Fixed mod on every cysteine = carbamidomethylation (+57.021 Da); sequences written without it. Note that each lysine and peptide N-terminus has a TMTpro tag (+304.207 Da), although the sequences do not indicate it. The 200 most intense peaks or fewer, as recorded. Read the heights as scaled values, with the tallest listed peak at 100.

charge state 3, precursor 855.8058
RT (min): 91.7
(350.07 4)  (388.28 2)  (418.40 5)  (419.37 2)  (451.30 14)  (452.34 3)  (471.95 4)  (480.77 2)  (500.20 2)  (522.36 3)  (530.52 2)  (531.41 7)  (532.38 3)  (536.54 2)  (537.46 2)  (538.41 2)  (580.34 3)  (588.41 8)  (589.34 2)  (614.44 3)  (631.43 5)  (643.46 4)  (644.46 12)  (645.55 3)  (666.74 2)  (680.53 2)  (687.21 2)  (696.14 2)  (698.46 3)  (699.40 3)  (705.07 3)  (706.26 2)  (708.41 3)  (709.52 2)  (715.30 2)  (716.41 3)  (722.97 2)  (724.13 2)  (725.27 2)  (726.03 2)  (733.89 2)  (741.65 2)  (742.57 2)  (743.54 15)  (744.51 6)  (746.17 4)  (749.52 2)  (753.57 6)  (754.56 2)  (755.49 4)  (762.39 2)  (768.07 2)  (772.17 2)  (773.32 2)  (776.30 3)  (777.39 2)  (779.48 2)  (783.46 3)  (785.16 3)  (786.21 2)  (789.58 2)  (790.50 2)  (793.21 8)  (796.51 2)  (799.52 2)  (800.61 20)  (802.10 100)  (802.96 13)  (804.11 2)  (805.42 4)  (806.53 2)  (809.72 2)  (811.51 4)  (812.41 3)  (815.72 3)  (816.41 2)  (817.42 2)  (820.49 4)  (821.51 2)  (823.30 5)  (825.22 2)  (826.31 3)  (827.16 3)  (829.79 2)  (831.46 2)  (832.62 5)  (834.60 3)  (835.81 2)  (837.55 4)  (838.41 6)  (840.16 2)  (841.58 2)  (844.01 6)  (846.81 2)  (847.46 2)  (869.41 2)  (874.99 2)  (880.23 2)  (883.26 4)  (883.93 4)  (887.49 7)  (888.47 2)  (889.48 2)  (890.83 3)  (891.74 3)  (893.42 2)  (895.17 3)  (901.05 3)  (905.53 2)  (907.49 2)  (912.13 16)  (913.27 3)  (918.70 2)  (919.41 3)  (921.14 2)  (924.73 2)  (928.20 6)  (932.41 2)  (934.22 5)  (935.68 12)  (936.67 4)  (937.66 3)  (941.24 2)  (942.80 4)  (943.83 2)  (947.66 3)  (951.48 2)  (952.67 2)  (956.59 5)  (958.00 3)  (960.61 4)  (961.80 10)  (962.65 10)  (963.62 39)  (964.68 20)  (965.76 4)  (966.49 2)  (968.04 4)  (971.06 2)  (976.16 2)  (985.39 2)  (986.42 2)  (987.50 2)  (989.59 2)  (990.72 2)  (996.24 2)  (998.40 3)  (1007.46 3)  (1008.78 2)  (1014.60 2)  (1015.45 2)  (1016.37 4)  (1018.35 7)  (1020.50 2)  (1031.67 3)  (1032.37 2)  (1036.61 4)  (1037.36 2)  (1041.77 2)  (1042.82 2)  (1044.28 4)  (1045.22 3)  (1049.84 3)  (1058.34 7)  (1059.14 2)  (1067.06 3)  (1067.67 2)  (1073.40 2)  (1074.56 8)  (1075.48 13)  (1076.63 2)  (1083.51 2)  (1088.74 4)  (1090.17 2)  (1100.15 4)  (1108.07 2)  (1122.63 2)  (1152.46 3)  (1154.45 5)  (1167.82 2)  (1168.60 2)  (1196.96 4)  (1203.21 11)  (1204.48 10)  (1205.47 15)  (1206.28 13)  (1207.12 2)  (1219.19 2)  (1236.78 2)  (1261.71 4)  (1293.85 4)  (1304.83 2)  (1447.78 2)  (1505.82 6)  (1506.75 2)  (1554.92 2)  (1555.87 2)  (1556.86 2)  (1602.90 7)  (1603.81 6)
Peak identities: y1 at 451.30, y2 at 588.41, y3 at 716.41, y4 at 831.46, y6 at 1075.48, y7 at 1261.71, y9 at 1505.82, y10++ at 802.10, y12++ at 912.13, y13++ at 961.80, y15++ at 1074.56, b1 at 418.40, b2 at 531.41, b3 at 644.46, b4 at 743.54, b5 at 800.61, b6 at 963.62, a6 at 935.68, y10-H2O++ or y10-NH3++ at 793.21, b1 isotope at 419.37, y1 isotope at 452.34, b2 isotope at 532.38, y2 isotope at 589.34, b3 isotope at 645.55, b4 isotope at 744.51, b6 isotope at 964.68, y6 isotope at 1076.63, y9 isotope at 1506.75
First choice: ILLVGYPPFWDEDQHK [99%]
Modifications: only the fixed ones
Theoretical neutral mass: 2564.3924 Da
Error: +1.2 ppm
Share of listed intensity explained: 39%
Cleavages seen: 13 of 15
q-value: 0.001
Neutral mass: 2564.396 Da
Termini: one end was not made by the enzyme
Stretches of unproven order: P8-F9, D11-E12

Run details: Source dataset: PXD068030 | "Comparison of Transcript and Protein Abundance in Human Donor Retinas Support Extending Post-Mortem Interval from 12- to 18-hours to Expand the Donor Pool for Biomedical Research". The sample originates from Homo sapiens. Experimental condition: material: retina (macular punch inferior to fovea); mixed in multiplex: post-mortem interval 12 h and 18 h, 7 donors; fraction: high pH fraction 34% acetonitrile. Digestion was done with trypsin. Data were collected with CID fragmentation on Orbitrap Eclipse. Fragment m/z values are accurate only to about 0.5.